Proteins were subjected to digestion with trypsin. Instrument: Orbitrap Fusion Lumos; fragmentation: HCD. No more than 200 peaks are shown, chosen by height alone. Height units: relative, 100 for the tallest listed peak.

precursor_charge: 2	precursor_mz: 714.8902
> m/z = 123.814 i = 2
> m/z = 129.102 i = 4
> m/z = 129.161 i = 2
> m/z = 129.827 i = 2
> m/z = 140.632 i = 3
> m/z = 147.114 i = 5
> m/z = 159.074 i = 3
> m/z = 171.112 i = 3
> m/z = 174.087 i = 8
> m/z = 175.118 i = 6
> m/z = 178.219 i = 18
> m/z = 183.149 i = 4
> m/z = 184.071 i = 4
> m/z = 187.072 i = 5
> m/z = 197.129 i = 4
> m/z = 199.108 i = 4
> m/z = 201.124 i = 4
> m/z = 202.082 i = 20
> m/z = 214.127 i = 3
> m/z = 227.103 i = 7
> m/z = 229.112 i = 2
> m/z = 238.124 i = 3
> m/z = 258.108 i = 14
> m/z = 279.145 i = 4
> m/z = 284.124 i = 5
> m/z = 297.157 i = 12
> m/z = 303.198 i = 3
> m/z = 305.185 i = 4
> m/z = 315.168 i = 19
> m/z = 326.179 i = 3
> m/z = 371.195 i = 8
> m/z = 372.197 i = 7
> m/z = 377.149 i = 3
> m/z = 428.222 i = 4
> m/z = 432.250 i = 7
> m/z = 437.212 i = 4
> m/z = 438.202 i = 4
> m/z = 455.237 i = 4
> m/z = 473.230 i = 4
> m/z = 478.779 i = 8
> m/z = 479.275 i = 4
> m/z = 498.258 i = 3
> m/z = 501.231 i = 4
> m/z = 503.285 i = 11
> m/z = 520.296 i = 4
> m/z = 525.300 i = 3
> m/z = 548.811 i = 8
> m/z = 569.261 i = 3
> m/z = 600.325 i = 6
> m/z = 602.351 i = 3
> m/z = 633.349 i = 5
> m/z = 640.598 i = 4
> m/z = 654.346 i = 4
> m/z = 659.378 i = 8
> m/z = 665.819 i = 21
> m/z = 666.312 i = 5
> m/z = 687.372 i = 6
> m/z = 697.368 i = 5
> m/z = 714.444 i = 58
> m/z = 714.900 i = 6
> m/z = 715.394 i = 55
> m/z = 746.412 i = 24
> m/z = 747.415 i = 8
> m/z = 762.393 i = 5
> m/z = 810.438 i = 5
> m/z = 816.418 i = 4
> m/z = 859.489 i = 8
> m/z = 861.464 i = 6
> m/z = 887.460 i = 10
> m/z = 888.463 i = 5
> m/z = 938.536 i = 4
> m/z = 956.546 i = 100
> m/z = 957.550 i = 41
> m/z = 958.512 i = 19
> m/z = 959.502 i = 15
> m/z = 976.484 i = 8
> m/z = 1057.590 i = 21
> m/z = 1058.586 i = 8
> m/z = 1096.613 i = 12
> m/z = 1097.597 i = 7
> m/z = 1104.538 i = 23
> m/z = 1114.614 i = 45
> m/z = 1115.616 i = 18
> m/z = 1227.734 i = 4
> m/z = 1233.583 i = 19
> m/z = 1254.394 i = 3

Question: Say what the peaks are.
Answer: 147.11 -> y1 +K; 303.20 -> y3 +GV; 432.25 -> y4 +E; 503.29 -> y5 +A; 602.35 -> y6 +V; 659.38 -> y7 +G; 746.41 -> y8 +S; 859.49 -> y9 +I; 956.55 -> y10 +P; 478.78 -> y10^2+; 1057.59 -> y11 +T; 1114.61 -> y12 +G; 202.08 -> b2 +NS; 315.17 -> b3 +L; 473.23 -> b5 +GT; 129.10 -> y1-H2O; 938.54 -> y10-H2O; 520.30 -> y11-H2O^2+; 1096.61 -> y12-H2O; 1097.60 -> y12-NH3; 548.81 -> y12-H2O^2+; 184.07 -> b2-H2O; 297.16 -> b3-H2O; 174.09 -> a2; 171.11 -> int(LG); 187.07 -> int(EG); 199.11 -> int(TP); 201.12 -> int(SL); 258.11 -> int(AEG); 747.42 -> y8 iso1; 957.55 -> y10 iso1; 1058.59 -> y11 iso1; 1115.62 -> y12 iso1

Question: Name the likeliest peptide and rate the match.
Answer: NSLGTPISGVAEGVK
Probability: 99%
Next best: -